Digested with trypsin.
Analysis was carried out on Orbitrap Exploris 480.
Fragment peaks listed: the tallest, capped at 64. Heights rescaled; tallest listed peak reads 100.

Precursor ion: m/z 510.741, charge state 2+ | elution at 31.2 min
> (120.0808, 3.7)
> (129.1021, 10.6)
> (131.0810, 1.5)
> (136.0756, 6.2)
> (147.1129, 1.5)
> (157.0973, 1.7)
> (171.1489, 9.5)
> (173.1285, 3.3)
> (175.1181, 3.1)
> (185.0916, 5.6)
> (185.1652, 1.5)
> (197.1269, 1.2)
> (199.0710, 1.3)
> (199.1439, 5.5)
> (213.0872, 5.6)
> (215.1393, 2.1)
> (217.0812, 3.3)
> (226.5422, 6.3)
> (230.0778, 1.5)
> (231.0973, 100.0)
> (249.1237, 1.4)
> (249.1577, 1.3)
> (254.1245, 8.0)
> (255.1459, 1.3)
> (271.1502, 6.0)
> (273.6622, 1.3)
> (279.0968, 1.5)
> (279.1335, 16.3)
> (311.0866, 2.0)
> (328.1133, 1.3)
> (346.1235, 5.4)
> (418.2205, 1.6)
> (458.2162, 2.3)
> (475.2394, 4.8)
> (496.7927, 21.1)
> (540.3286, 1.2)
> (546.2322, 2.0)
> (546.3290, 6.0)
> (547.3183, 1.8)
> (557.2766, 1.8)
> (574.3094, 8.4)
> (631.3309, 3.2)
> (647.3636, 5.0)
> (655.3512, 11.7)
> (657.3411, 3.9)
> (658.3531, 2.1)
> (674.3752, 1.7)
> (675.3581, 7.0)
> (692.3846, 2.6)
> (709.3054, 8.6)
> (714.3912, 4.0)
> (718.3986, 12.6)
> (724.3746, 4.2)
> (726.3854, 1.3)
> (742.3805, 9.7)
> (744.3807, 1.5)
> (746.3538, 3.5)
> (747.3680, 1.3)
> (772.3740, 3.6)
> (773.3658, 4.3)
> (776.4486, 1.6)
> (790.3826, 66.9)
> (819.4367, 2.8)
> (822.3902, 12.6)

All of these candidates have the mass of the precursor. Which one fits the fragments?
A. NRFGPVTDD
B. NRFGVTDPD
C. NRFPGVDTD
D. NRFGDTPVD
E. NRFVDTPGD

B, NRFGVTDPD. The number of matched b and y ions is 4 for A, 9 for B, 2 for C, 4 for D and 2 for E.

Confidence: 99%
Peak labels:
y2 231.0973
y3 346.1235
y5 546.2322
b2 271.1502
b3 418.2205
b4 475.2394
b5 574.3094
b6 675.3581
b7 790.3826
y2-H2O 213.0872
y3-H2O 328.1133
b2-NH3 254.1245
b4-NH3 458.2162
b5-NH3 557.2766
b6-H2O 657.3411
b7-H2O 772.3740
b7-NH3 773.3658
a6 647.3636
internal-GV-CO 129.1021
internal-GV 157.0973
internal-TD-H2O 199.0710
internal-TD 217.0812
immonium F 120.0808